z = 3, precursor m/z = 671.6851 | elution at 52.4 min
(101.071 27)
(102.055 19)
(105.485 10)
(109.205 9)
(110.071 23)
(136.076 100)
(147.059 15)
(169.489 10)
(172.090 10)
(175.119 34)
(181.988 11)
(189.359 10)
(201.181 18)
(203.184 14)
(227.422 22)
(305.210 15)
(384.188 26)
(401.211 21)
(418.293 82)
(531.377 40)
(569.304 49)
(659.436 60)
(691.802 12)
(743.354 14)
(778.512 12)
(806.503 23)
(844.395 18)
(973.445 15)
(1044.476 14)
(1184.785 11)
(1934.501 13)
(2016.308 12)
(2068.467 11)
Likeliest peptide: (itraq8)-LLQFYAETC(pam)PAPER
Estimated probability: 90%
Other contenders: none
Error: -0.5 ppm | Explained intensity: 73% | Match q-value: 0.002 | Observed mass: 2012.033 Da
Peak identities: [(175.119, "y(1) +R"), (401.211, "y(3) +PE"), (569.304, "y(5) +PA"), (743.354, "y(6) +C(pam)"), (844.395, "y(7) +T"), (973.445, "y(8) +E"), (1044.476, "y(9) +A"), (418.293, "b(1) +(itraq8)-L"), (531.377, "b(2) +L"), (659.436, "b(3) +Q"), (806.503, "b(4) +F"), (384.188, "y(3)-NH3"), (778.512, "a(4)"), (101.071, "Imm-Q"), (102.055, "Imm-E"), (136.076, "Imm-Y"), (305.210, "cleaved tag")]

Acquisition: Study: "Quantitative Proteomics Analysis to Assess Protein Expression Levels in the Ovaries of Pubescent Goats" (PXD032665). The sample was taken from Capra hircus. Recorded for this sample: strain: Anhui white goat; material: ovary; itraq mix: prepubertal and pubertal ovaries. enzyme=trypsin. The instrument was Q Exactive HF.